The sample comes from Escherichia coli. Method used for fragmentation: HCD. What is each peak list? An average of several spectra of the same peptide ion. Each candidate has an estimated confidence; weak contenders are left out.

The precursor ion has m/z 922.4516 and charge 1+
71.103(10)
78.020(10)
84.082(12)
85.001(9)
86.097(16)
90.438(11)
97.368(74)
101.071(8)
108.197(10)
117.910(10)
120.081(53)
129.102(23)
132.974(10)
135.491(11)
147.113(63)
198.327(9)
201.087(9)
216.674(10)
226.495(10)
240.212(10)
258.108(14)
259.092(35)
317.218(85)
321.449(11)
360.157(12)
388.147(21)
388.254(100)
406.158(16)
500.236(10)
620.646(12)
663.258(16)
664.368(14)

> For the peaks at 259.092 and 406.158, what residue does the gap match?
That is a gap of 147.066, so it matches phenylalanine (F) (residue mass 147.068).

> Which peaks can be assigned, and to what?
147.113: y1 +K
317.218: y3 +GI
388.254: y4 +A
664.368: y6 +FE
259.092: b2 +EE
406.158: b3 +F
663.258: b6 +EAG
129.102: y1-H2O
201.087: int. EA
258.108: int. EAG
84.082: Imm-K-NH3
86.097: Imm-L/I
120.081: Imm-F

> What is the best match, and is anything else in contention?
EEFEAGIK - secure, 99%

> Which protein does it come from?
NADH-quinone oxidoreductase subunit F (nuoF, P31979), residues 417 to 424.

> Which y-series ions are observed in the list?
y1, y3, y4 and y6.